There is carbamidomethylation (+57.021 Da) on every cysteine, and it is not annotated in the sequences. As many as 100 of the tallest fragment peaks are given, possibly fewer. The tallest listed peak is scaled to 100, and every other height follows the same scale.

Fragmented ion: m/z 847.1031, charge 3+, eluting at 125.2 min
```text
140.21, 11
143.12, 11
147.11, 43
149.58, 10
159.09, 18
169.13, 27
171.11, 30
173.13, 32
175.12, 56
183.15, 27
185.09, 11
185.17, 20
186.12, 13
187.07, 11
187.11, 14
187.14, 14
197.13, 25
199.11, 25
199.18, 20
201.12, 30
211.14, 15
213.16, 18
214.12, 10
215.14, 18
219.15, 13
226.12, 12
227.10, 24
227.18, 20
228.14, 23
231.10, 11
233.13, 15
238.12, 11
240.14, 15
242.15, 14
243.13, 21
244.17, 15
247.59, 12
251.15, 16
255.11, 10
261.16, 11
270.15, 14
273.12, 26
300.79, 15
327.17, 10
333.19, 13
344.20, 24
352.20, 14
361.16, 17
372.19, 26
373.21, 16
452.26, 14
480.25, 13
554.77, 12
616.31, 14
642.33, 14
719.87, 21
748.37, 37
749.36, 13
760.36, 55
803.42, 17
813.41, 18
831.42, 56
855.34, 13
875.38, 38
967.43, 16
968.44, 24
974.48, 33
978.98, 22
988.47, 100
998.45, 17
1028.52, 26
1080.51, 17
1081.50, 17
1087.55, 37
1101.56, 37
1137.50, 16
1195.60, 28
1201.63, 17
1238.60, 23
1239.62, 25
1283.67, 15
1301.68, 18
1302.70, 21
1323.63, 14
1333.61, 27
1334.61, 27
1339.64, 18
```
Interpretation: RASATFNPELITHILDGSPENTR
Probability correct: 99%
Modified residues: none
Elemental formula: C109H175N33O37
Taxon: Rattus norvegicus
Neutral mass: 2538.287 Da
Explained peaks: 988.47 -> y9; 175.12 -> y1; 760.36 -> y7; 875.38 -> y8; 1087.55 -> b10; 748.37 -> b7; 1101.56 -> y10; 974.48 -> b9; 1238.60 -> y11; 719.87 -> b13++; 1301.68 -> b12; 1339.64 -> y12; 1283.67 -> b12-H2O; 642.33 -> b12-H2O++; 616.31 -> y5; 149.58 -> b3-NH3++

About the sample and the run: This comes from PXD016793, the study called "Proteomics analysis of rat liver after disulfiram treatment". Organism: Rattus norvegicus. The sample: strain: Sprague-Dawley; material: liver; treatment: disulfiram; dose: 100 mg/kg body weight; medium: standard diet; time: 12 weeks. The protein sample was treated with trypsin for digestion. Acquisition details: instrument Q Exactive, fragmentation HCD.